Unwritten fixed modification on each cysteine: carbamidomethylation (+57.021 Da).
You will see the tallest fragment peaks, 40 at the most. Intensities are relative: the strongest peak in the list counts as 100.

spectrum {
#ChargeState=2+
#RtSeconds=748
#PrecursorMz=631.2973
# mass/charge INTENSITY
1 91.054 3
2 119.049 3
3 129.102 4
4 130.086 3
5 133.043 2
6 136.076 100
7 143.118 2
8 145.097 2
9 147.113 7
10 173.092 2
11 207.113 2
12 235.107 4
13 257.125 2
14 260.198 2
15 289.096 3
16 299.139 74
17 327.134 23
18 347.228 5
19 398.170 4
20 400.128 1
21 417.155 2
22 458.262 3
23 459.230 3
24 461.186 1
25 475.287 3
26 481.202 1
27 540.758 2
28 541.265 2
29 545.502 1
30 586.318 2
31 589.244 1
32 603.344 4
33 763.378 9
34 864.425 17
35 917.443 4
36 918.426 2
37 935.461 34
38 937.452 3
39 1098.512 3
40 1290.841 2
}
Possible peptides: {"YYATCQQSIK": "very high, 99%"}
Monoisotopic mass: 1260.5809 Da
Precursor error: -0.7 ppm
Matched intensity: 93%
Bonds covered: 8 of 9
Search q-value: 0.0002
Residues whose order the peaks leave open: none
Matched peaks:
y1-H2O	129.10
y1-NH3	130.09
immonium C(cam)	133.04
immonium Y	136.08
internal-AT-CO	145.10
y1	147.11
internal-AT	173.09
internal-YA-CO	207.11
internal-YA	235.11
internal-QQ	257.13
y2	260.20
internal-CQ	289.10
a2	299.14
b2	327.13
y3	347.23
b3	398.17
internal-CQQ	417.16
y4-NH3	458.26
y8-H2O^2+	459.23
y4	475.29
y9-H2O^2+	540.76
y5-NH3	586.32
y5	603.34
y6	763.38
y7	864.43
y8-H2O	917.44
y8-NH3	918.43
y8	935.46

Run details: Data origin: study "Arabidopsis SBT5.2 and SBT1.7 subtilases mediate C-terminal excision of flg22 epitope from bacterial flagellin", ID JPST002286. The study sought Arabidopsis apoplastic proteases that cleave bacterial flagellin at the C-terminus of the flg22 epitope. Proteins secreted into submerged culture medium were separated by native two-dimensional electrophoresis, active gel pieces were found with a fluorescence-quenching substrate and identified by in-gel digestion proteomics. Flagellin digests made with medium from wild-type and subtilase mutant plants were compared, and the leaf apoplast proteome was compared with the submerged culture medium proteome. Sample conditions: organism: Arabidopsis thaliana; strain: Columbia; material: native 2D gel piece of submerged culture medium; genotype: wild type; medium: B5 liquid medium with 1% sucrose; extract: in-gel Lys-C/trypsin digest. Digestion was done with trypsin. Acquisition: HCD on Q Exactive.